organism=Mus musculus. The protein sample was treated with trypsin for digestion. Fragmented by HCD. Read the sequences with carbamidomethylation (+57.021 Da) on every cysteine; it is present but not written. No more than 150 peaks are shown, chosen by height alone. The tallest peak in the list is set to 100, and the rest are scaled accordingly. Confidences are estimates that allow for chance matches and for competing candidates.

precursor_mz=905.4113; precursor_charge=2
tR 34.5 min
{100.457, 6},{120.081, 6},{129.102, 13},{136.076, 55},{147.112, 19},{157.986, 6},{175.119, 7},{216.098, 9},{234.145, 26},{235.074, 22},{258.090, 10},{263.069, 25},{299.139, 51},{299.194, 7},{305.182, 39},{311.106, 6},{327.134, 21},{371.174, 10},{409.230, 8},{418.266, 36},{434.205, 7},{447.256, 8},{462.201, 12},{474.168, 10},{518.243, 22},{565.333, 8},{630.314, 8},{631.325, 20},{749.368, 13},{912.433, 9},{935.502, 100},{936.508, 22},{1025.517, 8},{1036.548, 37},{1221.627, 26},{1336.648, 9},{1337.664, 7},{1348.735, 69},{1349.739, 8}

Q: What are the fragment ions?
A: 147.112: y1+ +K, 234.145: y2+ +S, 305.182: y3+ +A, 418.266: y4+ +I, 565.333: y5+ +F, 935.502: y8+ +PCL, 1036.548: y9+ +T, 1221.627: y11+ +GQ, 1336.648: y12+ +D, 327.134: b2+ +YY, 474.168: b3+ +M[+15.9949], 129.102: y1-H2O+, 299.139: a2+, 235.074: internal M[+15.9949]D-CO, 258.090: internal PC, 263.069: internal M[+15.9949]D, 311.106: internal YM[+15.9949], 371.174: internal PCL, 518.243: internal PCLF, 631.325: internal PCLFI, 120.081: imm(F), 136.076: imm(Y), 936.508: y8+ 13C

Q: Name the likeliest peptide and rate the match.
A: YYM[+15.9949]DGQTPCLFIASK 99%